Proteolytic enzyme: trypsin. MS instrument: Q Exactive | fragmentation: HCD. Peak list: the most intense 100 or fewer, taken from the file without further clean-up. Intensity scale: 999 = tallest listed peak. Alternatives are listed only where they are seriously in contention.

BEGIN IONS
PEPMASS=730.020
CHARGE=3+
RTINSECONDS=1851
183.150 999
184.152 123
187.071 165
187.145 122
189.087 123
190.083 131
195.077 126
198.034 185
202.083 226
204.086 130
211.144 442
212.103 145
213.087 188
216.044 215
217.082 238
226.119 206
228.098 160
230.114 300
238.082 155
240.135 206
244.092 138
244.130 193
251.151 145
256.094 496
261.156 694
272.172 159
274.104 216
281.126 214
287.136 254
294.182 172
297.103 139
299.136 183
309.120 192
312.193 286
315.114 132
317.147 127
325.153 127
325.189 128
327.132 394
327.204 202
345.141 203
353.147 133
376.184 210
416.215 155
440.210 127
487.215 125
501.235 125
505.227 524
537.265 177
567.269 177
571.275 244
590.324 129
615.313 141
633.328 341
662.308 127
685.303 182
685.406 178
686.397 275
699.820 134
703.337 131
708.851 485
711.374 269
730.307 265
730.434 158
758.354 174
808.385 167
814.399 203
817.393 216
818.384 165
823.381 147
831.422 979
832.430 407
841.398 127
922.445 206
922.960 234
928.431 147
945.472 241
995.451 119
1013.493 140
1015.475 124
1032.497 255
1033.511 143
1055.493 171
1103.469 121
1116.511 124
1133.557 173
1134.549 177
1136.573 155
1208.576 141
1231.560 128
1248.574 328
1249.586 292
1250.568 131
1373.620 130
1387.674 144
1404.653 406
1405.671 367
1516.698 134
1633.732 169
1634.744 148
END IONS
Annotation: 187.07 (b2), 244.09 (b3), 244.13 (y2-NH3), 256.09 (N(deam)GT-H2O internal), 261.16 (y2), 274.10 (N(deam)GT internal), 281.13 (SNP-H2O internal), 287.14 (TQG internal), 294.18 (TPI-H2O internal), 299.14 (SNP internal), 312.19 (TPI internal), 317.15 (a4), 327.13 (b4-H2O), 327.20 (PTK internal), 345.14 (b4), 376.18 (y3), 416.22 (y7^2), 487.22 (y4-H2O), 505.23 (y4), 537.27 (b6-H2O), 567.27 (y10^2), 571.28 (PTKED internal), 615.31 (y5-H2O), 633.33 (y5), 758.35 (y14-NH3^2), 808.39 (y15-H2O^2), 814.40 (y7-NH3), 817.39 (y15^2), 823.38 (b9-H2O), 831.42 (y7), 832.43 (y7+i), 841.40 (b9), 922.45 (y17^2), 928.43 (y8-NH3), 945.47 (y8), 1015.48 (y9-NH3), 1032.50 (y9), 1055.49 (b11), 1116.51 (y10-NH3), 1133.56 (y10), 1231.56 (y11-NH3), 1248.57 (y11), 1249.59 (y11+i), 1404.65 (y13)
Ranked matches:
* AN(deam)GTPITQGVDTSNPTKEDNK	98%
Mods: deamidation on N2 | Formula: C89H146N26O38 | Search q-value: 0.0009 | Measured neutral mass: 2187.038 Da | Order not fixed by the main ion series: A1-N2, P5-I6, T7-Q8, P15-T16, N20-K21